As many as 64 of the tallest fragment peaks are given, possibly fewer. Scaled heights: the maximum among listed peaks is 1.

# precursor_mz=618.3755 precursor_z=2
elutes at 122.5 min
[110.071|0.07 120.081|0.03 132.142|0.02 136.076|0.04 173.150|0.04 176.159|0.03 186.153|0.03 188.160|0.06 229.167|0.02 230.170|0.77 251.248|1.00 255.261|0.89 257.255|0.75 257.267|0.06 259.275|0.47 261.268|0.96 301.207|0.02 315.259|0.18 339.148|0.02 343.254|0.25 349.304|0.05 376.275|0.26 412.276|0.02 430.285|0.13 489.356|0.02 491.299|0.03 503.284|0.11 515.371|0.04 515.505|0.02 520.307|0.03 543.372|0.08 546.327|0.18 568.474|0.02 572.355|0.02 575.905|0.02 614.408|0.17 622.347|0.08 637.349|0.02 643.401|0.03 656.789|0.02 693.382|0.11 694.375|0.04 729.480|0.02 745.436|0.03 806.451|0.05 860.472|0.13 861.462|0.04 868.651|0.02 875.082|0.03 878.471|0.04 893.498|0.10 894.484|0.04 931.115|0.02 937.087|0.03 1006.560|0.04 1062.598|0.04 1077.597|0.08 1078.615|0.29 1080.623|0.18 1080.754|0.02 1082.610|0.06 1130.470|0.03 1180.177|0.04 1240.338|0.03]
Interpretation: [TMT6plex]-LSLAMDK[TMT6plex]
Match probability: 99%
Modifications: a TMT 6/10/11-plex tag on the N-terminus and a TMT 6/10/11-plex tag on K7
Chemical formula: C49[13C]8H100N10[15N]2O15S
Mass error: +0.3 ppm
Explained intensity: 28%
Backbone bonds with an ion: 6 of 6
Observed mass: 1234.736 Da
Stretches of unproven order: none
Matched peaks: 230.17 -> whole tag | 315.26 -> a1 | 343.25 -> b1 | 376.28 -> y1 | 412.28 -> b2-H2O | 430.29 -> b2 | 491.30 -> y2 | 515.37 -> a3 | 543.37 -> b3 | 614.41 -> b4 | 622.35 -> y3 | 693.38 -> y4 | 745.44 -> b5 | 806.45 -> y5 | 860.47 -> b6 | 893.50 -> y6

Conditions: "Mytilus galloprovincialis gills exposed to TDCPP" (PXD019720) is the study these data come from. Sample from Mytilus galloprovincialis. The sample: run type: fraction series; material: gills; mixed conditions: control, solvent control (acetone) and TDCPP 10 µg/L at 7 and 28 days; extract: high pH reversed-phase peptide fraction; fraction: fraction 6. Cleaved with trypsin. Acquired on LTQ Orbitrap Elite.